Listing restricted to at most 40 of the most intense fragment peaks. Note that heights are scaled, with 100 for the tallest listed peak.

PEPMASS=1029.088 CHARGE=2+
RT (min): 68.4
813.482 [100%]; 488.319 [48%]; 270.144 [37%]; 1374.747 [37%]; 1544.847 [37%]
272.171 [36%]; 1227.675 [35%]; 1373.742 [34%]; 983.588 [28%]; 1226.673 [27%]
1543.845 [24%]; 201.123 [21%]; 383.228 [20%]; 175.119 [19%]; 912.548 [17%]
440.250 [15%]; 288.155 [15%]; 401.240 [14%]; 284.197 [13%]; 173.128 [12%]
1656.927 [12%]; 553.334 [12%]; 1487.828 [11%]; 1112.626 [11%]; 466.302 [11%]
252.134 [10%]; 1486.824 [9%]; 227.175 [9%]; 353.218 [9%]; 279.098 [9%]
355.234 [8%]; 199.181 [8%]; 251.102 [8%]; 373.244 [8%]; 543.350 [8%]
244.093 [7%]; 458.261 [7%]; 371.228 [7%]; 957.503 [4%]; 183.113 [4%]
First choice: ISSILGLFNEAVPLDSILR, confident
Molecular formula: C94H157N23O28 | Theoretical neutral mass: 2056.1568 Da | Bond coverage: 13 of 18 | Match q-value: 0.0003 | Precursor neutral mass: 2056.161 Da
Explained peaks: 175.119 [y1] | 488.319 [y4] | 813.482 [y7] | 912.548 [y8] | 983.588 [y9] | 1112.626 [y10] | 1226.673 [y11] | 1373.742 [y12] | 1486.824 [y13] | 1543.845 [y14] | 1656.927 [y15] | 201.123 [b2] | 288.155 [b3] | 401.240 [b4] | 183.113 [b2-H2O] | 270.144 [b3-H2O] | 383.228 [b4-H2O] | 553.334 [b6-H2O] | 173.128 [a2] | 373.244 [a4] | 199.181 [int(IL-CO)] | 227.175 [int(IL)] | 244.093 [int(NE)] | 284.197 [int(ILG)] | 371.228 [int(SILG)] | 1227.675 [y11 isotope] | 1374.747 [y12 isotope] | 1487.828 [y13 isotope] | 1544.847 [y14 isotope]

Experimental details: Digest: trypsin. The mass spectrometer used was Q Exactive, with HCD as the fragmentation method.